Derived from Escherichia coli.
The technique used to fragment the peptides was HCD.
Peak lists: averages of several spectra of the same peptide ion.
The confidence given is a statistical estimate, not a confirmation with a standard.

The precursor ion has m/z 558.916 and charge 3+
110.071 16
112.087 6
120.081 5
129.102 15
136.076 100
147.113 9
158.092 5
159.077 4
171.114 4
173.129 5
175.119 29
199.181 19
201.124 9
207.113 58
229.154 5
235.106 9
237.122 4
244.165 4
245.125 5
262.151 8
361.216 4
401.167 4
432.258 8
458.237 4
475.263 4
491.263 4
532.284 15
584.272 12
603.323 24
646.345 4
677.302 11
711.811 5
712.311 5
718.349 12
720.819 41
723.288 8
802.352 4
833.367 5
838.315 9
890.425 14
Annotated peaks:
175.119: y1+ +R
262.151: y2+ +S
361.216: y3+ +V
475.263: y4+ +N
532.284: y5+ +G
603.323: y6+ +A
718.349: y7+ +D
833.367: y8+ +D
677.302: y14++
720.819: y15++ +S
802.352: y16++ +Y
235.106: b2+ +AY
158.092: y1-NH3+
245.125: y2-NH3+
458.237: y4-NH3+
711.811: y15-H2O++
712.311: y15-NH3++
207.113: a2+
112.087: imm. R-NH3
136.076: imm. Y
Leading candidate: AYSGEGAIADDAGNVSR plus a sodium ion in place of a proton (+21.982 Da), site not determined
Conf.: 99%
Protein: Long-chain fatty acid transport protein (fadL, P10384)
Taxon: Escherichia coli